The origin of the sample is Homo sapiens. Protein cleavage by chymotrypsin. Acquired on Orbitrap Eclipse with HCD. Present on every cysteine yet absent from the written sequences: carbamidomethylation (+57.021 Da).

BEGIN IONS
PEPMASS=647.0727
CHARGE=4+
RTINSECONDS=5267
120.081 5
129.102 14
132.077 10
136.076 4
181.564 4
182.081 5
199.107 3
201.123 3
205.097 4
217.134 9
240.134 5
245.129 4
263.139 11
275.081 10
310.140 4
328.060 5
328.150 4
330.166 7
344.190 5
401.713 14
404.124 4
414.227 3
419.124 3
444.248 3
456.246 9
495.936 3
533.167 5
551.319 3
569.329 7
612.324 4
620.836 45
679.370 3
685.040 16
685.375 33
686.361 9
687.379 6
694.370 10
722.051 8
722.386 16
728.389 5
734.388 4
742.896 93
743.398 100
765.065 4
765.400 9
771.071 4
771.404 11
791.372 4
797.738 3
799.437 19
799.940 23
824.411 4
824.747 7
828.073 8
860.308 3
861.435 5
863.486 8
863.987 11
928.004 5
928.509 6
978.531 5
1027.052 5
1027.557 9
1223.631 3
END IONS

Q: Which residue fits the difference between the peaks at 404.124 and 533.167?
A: The distance between the peaks is 129.043, which fits the residue mass of glutamate (E), 129.043.

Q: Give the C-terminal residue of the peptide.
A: L/I, leucine or isoleucine.

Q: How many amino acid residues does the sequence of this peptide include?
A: A total of 21 residues.

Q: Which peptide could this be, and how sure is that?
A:
1) NCEEPTEKLPFPIIDDRNREL - 99%

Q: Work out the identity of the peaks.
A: y12^2 13C 743.398 | y12^2 742.896 | y10^2 620.836 | y17^3 13C 685.375 | y13^2 13C 799.940 | y13^2 799.437 | y17^3 685.040 | y6^2 401.713 | y19^3 13C 771.404 | y14^2 13C 863.987 | b2 275.081 | y11^2 694.370 | internal-PTEK 456.246 | internal-PF-CO 217.134 | y17^2 13C 1027.557 | y14^2 863.486 | y20^3 13C 824.747 | internal-PTEKL 569.329 | y15^2 13C 928.509 | F immonium 120.081 | y16^2 978.531 | b4 533.167 | y17^2 1027.052 | y15^2 928.004 | internal-EPT-H2O 310.140 | y10-NH3^2 612.324 | internal-PF 245.129 | y19^3 771.071 | b3 404.124 | internal-EPT 328.150 | y20^3 824.411 | y12-NH3^2 734.388 | y10^3 414.227 | internal-CEE 419.124 | b7 860.308 | y10-NH3 1223.631 | internal-PT 199.107

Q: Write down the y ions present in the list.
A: y6, y10, y11, y12, y13, y14, y15, y16, y17, y19 and y20.